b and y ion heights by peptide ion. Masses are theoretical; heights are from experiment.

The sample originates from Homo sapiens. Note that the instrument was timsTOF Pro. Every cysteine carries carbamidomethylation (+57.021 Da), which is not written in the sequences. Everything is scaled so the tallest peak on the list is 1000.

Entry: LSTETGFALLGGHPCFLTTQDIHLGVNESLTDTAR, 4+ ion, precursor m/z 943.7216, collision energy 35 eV
[347.204, 386] (y3)|[532.261, 632] (b5)|[563.278, 451] (y5)|[589.283, 428] (b6)|[706.860, 595] (y13++)|[736.351, 865] (b7)|[763.394, 149] (y7)|[763.402, 558] (y14++)|[807.388, 340] (b8)|[920.472, 405] (b9)
[935.469, 1000] (y17++)|[1162.570, 270] (y11)

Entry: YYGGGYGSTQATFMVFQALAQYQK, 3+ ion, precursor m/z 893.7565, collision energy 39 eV
[438.235, 681] (y3)|[498.198, 681] (b5)|[548.793, 939] (y9++)|[566.293, 759] (y4)|[598.327, 1000] (y10++)|[637.330, 569] (y5)|[661.262, 750] (b6)|[750.414, 914] (y6)|[821.452, 733] (y7)|[823.424, 336] (y14++)
[906.363, 965] (b9)|[949.510, 466] (y8)|[1034.421, 483] (b10)|[1096.579, 888] (y9)|[1105.458, 767] (b11)|[1195.647, 569] (y10)|[1206.506, 405] (b12)|[1353.575, 310] (b13)

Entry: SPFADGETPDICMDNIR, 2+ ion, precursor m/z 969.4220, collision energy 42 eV
[402.246, 512] (y3)|[403.198, 880] (b4)|[518.225, 536] (b5)|[575.246, 352] (b6)|[648.313, 472] (y5)|[704.289, 1000] (b7)|[805.336, 800] (b8)|[808.344, 896] (y6)|[1017.416, 496] (b10)|[1036.455, 352] (y8)
[1133.508, 816] (y9)|[1234.555, 728] (y10)|[1421.571, 512] (b13)

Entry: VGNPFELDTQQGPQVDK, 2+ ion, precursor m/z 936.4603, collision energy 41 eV
[586.320, 370] (y5)|[643.341, 1000] (y6)|[644.304, 599] (b6)|[757.388, 370] (b7)|[771.400, 506] (y7)|[872.415, 56] (b8)|[899.458, 302] (y8)|[1000.506, 241] (y9)|[1115.533, 605] (y10)|[1357.659, 506] (y12)
[1504.728, 117] (y13)

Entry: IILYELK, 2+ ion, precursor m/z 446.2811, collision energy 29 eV
[227.175, 399] (b2)|[260.197, 440] (y2)|[389.239, 404] (y3)|[552.303, 1000] (y4)|[665.387, 969] (y5)|[778.471, 456] (y6)

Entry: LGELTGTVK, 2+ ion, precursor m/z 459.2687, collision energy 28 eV
[300.155, 392] (b3)|[347.229, 417] (y3)|[404.250, 443] (y4)|[505.298, 983] (y5)|[618.382, 634] (y6)|[672.356, 319] (b7)|[747.425, 328] (y7)|[804.446, 1000] (y8)

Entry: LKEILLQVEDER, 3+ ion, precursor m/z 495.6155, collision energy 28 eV
[299.202, 216] (b5++)|[304.162, 203] (y2)|[371.229, 236] (b3)|[419.188, 206] (y3)|[469.308, 109] (b8++)|[484.313, 370] (b4)|[548.231, 670] (y4)|[597.397, 489] (b5)|[647.299, 640] (y5)|[686.378, 251] (y11++)
[710.481, 211] (b6)|[775.358, 1000] (y6)|[838.540, 114] (b7)|[888.442, 124] (y7)|[937.608, 139] (b8)|[1001.526, 203] (y8)|[1114.610, 248] (y9)

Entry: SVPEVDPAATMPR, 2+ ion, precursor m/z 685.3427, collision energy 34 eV
[403.212, 106] (y3)|[743.387, 1000] (y7)|[858.414, 670] (y8)|[957.482, 766] (y9)|[1086.525, 755] (y10)|[1183.578, 436] (y11)

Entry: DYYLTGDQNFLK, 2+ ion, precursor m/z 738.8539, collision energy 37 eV
[279.098, 645] (b2)|[442.161, 729] (b3)|[656.293, 568] (b5)|[764.394, 445] (y6)|[821.415, 1000] (y7)|[922.463, 290] (y8)|[1035.547, 290] (y9)

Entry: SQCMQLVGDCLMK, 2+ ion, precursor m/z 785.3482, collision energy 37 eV
[376.129, 744] (b3)|[391.237, 760] (y3)|[551.268, 785] (y4)|[635.228, 463] (b5)|[666.295, 1000] (y5)|[723.316, 735] (y6)|[748.312, 504] (b6)|[822.385, 331] (y7)|[847.380, 405] (b7)|[935.469, 604] (y8)
[1063.527, 256] (y9)|[1179.459, 661] (b10)

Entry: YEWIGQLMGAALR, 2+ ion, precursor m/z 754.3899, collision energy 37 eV
[359.240, 618] (y3)|[430.277, 426] (y4)|[479.193, 1000] (b3)|[487.299, 825] (y5)|[592.277, 645] (b4)|[618.339, 454] (y6)|[731.423, 552] (y7)|[859.482, 678] (y8)|[890.441, 219] (b7)|[916.503, 388] (y9)
[1029.587, 541] (y10)|[1215.667, 131] (y11)

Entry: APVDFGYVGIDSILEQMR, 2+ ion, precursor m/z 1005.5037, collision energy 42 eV
[268.166, 382] (b3)|[383.193, 414] (b4)|[530.261, 424] (b5)|[587.282, 419] (b6)|[676.345, 492] (y5)|[750.346, 1000] (b7)|[789.429, 382] (y6)|[849.414, 335] (b8)|[876.461, 377] (y7)|[906.436, 257] (b9)
[991.488, 770] (y8)|[1019.520, 466] (b10)|[1134.547, 283] (b11)|[1161.593, 330] (y10)|[1260.662, 120] (y11)|[1480.746, 628] (y13)|[1627.815, 482] (y14)